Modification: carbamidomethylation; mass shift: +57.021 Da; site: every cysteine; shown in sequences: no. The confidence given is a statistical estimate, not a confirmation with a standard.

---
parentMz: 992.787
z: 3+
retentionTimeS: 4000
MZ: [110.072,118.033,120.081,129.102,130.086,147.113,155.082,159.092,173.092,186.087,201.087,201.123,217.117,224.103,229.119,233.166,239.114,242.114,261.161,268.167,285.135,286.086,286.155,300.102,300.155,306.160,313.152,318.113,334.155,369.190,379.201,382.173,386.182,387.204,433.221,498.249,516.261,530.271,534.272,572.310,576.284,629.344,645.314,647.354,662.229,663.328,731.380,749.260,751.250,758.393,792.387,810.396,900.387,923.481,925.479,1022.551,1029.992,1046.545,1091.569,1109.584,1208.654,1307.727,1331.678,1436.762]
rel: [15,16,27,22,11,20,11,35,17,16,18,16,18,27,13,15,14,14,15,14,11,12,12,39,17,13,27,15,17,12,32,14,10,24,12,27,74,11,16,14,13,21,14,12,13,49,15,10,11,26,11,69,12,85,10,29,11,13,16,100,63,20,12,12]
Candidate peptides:
* [+42.0106]-CASGSGQLTSCCSAAEVVSVLFFHTMK (0.90)
Formula: C125H198N34O42S4
Monoisotopic mass: 2975.3286 Da
Intensity explained: 61%
Bond coverage: 11 of 26
Source protein: Transketolase-like protein 2 (TKTL2, Q9H0I9)
Precursor neutral mass: 2975.339 Da
Peak identities: 1109.58 is y9, 923.48 is y7, 516.26 is y4, 810.40 is y6, 1208.65 is y10, 663.33 is y5, 379.20 is y3, 1022.55 is y8, 120.08 is immonium F, 498.25 is y4-H2O, 129.10 is y1-H2O, 1307.73 is y11, 147.11 is y1, 201.09 is int AE, 300.16 is int AEV, 173.09 is int AE-CO, 1091.57 is y9-H2O, 201.12 is int EV-CO, 186.09 is int GQ, 110.07 is immonium H, 233.17 is int LF-CO, 261.16 is int LF, 239.11 is int HT, 645.31 is y5-H2O, 229.12 is int EV, 1436.76 is y12, 130.09 is y1-NH3, 285.14 is int FH, 792.39 is y6-H2O, 386.18 is int FHT

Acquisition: The sample was sourced from Homo sapiens. Fragmentation | HCD.